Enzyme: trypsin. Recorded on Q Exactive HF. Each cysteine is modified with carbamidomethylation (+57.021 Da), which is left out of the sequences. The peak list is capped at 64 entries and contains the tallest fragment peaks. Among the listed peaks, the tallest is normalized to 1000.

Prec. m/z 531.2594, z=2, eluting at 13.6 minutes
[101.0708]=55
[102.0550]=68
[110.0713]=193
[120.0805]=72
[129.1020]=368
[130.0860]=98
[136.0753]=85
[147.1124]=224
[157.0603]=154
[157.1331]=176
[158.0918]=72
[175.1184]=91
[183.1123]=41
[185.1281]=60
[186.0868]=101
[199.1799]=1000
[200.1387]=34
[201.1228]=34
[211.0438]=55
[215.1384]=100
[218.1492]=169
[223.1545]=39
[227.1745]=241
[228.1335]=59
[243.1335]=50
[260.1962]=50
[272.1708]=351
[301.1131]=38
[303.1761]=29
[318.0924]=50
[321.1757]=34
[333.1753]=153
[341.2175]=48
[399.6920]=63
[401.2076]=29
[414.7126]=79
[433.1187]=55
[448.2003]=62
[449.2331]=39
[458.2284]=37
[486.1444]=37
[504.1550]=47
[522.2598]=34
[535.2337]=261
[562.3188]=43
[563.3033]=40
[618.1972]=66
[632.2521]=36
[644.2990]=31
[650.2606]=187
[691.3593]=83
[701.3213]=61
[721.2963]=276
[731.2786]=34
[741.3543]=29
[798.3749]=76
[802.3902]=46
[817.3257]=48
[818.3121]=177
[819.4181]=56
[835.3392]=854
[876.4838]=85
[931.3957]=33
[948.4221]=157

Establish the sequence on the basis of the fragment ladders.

The neutral mass of the precursor (m/z 531.2594, 2+) is 1060.504 Da.

Start at 19.018 (water plus a proton) and follow the y series from the C-terminus:
y1 147.1124: +128.0946 = K
y2 218.1492: +71.0368 = A
y3 333.1753: +115.0261 = D
y4 448.2003: +115.0250 = D
y5 535.2337: +87.0334 = S
y6 650.2606: +115.0269 = D
y7 721.2963: +71.0357 = A
y8 835.3392: +114.0429 = N
y9 948.4221: +113.0829 = L/I
The gap from the last y ion to the whole peptide (MH+) is 113.09, which corresponds to L/I

We read the b series from the N-terminus, starting from a proton (1.007):
b2 227.1745: +226.1672 = a gap consistent with L/I + L/I
b3 341.2175: +114.0430 = N

Record: peptide IINADSDDAK, matched; mass 1060.504 Da, calculated. The mass differences alone cannot distinguish L from I.

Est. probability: 0.99
Fragment matches: {"y1+ +K": 147.1124, "y2+ +A": 218.1492, "y3+ +D": 333.1753, "y4+ +D": 448.2003, "y5+ +S": 535.2337, "y6+ +D": 650.2606, "y7+ +A": 721.2963, "y8+ +N": 835.3392, "y9+ +I": 948.4221, "b2+ +II": 227.1745, "b3+ +N": 341.2175, "y1-H2O+": 129.1020, "y1-NH3+": 130.0860, "y2-H2O+": 200.1387, "y2-NH3+": 201.1228, "y6-H2O+": 632.2521, "y8-H2O+": 817.3257, "y8-NH3+": 818.3121, "y9-NH3+": 931.3957, "a2+": 199.1799, "int. NA-CO": 158.0918, "int. NA": 186.0868, "int. IN": 228.1335, "int. NAD": 301.1131, "int. DSD": 318.0924, "int. DSDD": 433.1187}